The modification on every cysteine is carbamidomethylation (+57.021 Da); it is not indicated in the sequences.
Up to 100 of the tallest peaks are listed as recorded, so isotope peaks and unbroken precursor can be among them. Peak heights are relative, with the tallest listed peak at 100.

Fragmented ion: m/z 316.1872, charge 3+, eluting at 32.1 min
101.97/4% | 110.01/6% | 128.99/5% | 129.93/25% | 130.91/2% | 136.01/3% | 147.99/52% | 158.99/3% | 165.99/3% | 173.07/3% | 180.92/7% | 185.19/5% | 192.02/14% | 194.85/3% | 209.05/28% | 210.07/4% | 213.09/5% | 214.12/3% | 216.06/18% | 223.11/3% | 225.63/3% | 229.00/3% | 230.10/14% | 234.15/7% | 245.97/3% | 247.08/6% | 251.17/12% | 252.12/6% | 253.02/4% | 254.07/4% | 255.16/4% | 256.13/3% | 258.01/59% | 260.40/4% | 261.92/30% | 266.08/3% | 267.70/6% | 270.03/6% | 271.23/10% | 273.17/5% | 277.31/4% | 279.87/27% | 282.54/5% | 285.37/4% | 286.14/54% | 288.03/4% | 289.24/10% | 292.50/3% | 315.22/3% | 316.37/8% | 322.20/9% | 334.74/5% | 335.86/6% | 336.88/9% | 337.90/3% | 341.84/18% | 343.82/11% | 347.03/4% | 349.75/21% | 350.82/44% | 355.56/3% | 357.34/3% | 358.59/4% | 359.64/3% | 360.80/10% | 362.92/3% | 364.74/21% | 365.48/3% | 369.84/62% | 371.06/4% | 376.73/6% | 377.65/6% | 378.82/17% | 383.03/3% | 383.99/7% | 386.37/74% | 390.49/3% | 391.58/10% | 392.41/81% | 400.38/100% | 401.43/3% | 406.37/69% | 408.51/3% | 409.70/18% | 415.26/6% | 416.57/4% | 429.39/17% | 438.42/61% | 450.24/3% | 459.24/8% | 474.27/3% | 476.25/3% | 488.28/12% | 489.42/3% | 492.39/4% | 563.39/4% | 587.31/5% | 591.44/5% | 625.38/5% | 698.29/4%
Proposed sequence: AHIHKIVE (confidence 0.99)
Modifications: none
Chemical formula: C43H71N13O11
Monoisotopic mass: 945.5396 Da
Precursor mass error: +0.2 ppm
Share of listed intensity explained: 37%
Bond coverage: 7 of 7
From protein: Elongation factor 3 (tef3, O94489)
Species: Schizosaccharomyces pombe
Measured neutral mass: 945.540 Da
Residues the ladder does not order: none
Peak assignments:
m/z 147.99: y1
m/z 488.28: y4
m/z 625.38: y5
m/z 369.84: y6++
m/z 438.42: y7++
m/z 209.05: b2
m/z 322.20: b3
m/z 459.24: b4
m/z 230.10: b4++
m/z 587.31: b5
m/z 350.82: b6++
m/z 400.38: b7++
m/z 129.93: y1-H2O
m/z 360.80: y6-H2O++
m/z 429.39: y7-H2O++
m/z 341.84: b6-H2O++
m/z 110.01: Imm-H
m/z 489.42: y4 iso1

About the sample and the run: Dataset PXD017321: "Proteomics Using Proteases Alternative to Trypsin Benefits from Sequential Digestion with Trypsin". The specimen is from Schizosaccharomyces pombe OY26. Instrument used: LTQ Orbitrap Elite. Fragmentation used: CID. Fragment masses are of low resolution, good to about 0.5 m/z.